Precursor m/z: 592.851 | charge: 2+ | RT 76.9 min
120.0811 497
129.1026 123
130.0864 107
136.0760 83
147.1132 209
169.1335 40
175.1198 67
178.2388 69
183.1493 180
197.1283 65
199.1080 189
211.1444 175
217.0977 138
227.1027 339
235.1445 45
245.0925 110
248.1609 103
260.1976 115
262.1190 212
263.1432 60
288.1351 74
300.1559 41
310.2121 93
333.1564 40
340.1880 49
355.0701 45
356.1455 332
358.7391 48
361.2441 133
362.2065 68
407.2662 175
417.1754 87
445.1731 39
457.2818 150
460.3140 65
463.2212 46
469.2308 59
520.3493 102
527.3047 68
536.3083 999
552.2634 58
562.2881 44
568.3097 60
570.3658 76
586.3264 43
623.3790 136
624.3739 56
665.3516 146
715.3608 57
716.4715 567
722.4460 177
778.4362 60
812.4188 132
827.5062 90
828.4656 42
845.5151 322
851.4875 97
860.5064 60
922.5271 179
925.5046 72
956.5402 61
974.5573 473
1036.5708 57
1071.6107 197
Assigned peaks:
147.11: y(1) +K
260.20: y(2) +I
407.27: y(3) +F
520.35: y(4) +I
310.21: y(5)++ +V
716.47: y(6) +P
358.74: y(6)++
845.52: y(7) +E
974.56: y(8) +E
1071.61: y(9) +P
536.31: y(9)++
211.14: b(2) +LP
340.19: b(3) +E
469.23: b(4) +E
665.35: b(6) +PV
778.44: b(7) +I
925.50: b(8) +F
129.10: y(1)-H2O
130.09: y(1)-NH3
827.51: y(7)-H2O
956.54: y(8)-H2O
527.30: y(9)-H2O++
183.15: a(2)
169.13: internal PV-CO
197.13: internal PV
199.11: internal PE-CO
227.10: internal PE
356.15: internal PEE
457.28: internal PVIF
552.26: internal PEEPV
570.37: internal PVIFI
120.08: immonium F
First choice: LPEEPVIFIK (prob. 50%); or LPEEPVLFIK (prob. 50%)
Leucine and isoleucine cannot be told apart here.
Neutral mass: 1183.687 Da

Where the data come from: The sample under study is from Moorella thermoacetica ATCC 39073. Recorded for this sample: strain: ATCC 39073. Proteins were digested with trypsin. Run on Orbitrap Fusion Lumos, fragmented with HCD.